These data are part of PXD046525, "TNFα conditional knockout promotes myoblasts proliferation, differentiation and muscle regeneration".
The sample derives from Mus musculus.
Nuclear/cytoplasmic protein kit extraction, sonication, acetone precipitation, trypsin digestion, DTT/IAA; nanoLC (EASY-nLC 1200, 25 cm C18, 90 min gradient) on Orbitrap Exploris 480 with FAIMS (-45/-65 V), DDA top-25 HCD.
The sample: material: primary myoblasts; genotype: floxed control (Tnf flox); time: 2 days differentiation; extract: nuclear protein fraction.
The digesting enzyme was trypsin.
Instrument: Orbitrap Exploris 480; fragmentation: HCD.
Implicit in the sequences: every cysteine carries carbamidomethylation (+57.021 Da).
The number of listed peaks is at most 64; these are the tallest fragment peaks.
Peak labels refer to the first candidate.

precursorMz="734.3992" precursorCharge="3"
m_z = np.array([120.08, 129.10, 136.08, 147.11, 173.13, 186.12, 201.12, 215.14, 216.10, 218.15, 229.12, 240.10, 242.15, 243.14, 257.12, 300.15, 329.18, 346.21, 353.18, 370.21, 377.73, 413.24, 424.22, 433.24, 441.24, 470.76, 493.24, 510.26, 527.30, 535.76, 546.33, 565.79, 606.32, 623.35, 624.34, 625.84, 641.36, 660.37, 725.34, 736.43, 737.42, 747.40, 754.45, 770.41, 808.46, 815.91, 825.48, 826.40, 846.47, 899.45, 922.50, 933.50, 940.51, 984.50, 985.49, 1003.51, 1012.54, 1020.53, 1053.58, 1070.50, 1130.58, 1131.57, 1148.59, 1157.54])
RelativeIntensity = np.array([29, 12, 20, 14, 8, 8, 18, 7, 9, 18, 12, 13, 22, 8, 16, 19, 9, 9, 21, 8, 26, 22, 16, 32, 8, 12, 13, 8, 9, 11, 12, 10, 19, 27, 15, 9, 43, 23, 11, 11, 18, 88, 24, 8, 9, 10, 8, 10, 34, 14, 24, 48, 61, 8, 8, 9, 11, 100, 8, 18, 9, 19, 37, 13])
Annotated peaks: 147.11 is y1 +K, 218.15 is y2 +A, 346.21 is y3 +Q, 433.24 is y4 +S, 546.33 is y5 +L, 660.37 is y6 +N, 747.40 is y7 +S, 846.47 is y8 +V, 933.50 is y9 +S, 1020.53 is y10 +S, 1148.59 is y11 +Q, 257.12 is b2 +QQ, 370.21 is b3 +L, 441.24 is b4 +A, 641.36 is b6 +SL, 754.45 is b7 +I, 825.48 is b8 +A, 940.51 is b9 +D, 129.10 is y1-H2O, 201.12 is y2-NH3, 329.18 is y3-NH3, 1003.51 is y10-NH3, 1130.58 is y11-H2O, 1131.57 is y11-NH3, 565.79 is y11-H2O(2+), 240.10 is b2-NH3, 353.18 is b3-NH3, 424.22 is b4-NH3, 510.26 is b5-H2O, 623.35 is b6-H2O, 624.34 is b6-NH3, 736.43 is b7-H2O, 737.42 is b7-NH3, 808.46 is b8-NH3, 922.50 is b9-H2O, 216.10 is int. QS, 229.12 is int. DL, 242.15 is int. QL, 300.15 is int. IAD
ID: QQLASLIADLQSSVSNLSQAK, very strong
Modifications: none | Matched intensity: 74% | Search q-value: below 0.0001 | Precursor neutral mass: 2200.176 Da | Residues whose order the peaks leave open: S5-L6